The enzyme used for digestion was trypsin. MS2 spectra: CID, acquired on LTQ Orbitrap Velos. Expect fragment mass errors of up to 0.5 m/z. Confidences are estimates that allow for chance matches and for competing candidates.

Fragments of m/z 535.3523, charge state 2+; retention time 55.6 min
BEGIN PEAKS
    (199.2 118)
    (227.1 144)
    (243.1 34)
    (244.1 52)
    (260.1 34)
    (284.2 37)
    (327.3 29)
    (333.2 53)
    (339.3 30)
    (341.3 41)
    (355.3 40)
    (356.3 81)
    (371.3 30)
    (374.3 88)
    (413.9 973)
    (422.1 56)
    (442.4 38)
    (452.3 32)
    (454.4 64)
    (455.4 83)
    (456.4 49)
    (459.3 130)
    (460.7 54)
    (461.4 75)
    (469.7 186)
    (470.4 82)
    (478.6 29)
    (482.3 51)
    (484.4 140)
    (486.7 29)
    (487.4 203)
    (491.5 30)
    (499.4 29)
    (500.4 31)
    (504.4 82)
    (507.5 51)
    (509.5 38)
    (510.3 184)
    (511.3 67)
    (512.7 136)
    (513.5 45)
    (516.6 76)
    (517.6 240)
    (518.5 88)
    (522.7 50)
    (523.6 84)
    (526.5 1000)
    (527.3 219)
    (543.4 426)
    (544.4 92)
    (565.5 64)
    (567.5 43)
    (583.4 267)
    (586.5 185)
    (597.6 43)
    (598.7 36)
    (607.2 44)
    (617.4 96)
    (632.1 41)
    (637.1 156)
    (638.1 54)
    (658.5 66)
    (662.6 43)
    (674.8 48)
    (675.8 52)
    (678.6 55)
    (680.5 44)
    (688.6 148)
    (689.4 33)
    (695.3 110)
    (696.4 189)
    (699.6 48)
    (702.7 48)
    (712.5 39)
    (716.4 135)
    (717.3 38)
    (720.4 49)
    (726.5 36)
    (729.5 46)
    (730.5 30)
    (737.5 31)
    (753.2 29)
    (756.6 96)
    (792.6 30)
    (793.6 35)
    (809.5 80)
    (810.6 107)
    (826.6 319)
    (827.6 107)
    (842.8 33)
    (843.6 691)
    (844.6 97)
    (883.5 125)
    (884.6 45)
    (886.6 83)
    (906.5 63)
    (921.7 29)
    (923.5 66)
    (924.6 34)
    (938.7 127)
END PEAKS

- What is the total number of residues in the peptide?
  Residues: 10.

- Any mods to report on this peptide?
  No, none to report.

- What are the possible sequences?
  LLSGLVINKL
Confidence: 99%

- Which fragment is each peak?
  - b2, 227.1
- y3-H2O, 356.3
- b4, 371.3
- y3, 374.3
- b5, 484.4
- y4, 487.4
- parent-H2O++, 526.5
- b6-H2O, 565.5
- b6, 583.4
- y5, 586.5
- b7-H2O, 678.6
- b7, 696.4
- y6, 699.6
- y7, 756.6
- b8-H2O, 792.6
- b8-NH3, 793.6
- b8, 810.6
- y8-NH3, 826.6
- y8-NH3 M+1, 827.6
- y8, 843.6
- y8 M+1, 844.6
- b9-NH3, 921.7
- b9, 938.7

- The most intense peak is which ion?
  Assignment for m/z 526.5: parent-H2O++, i.e. the whole peptide after loss of water.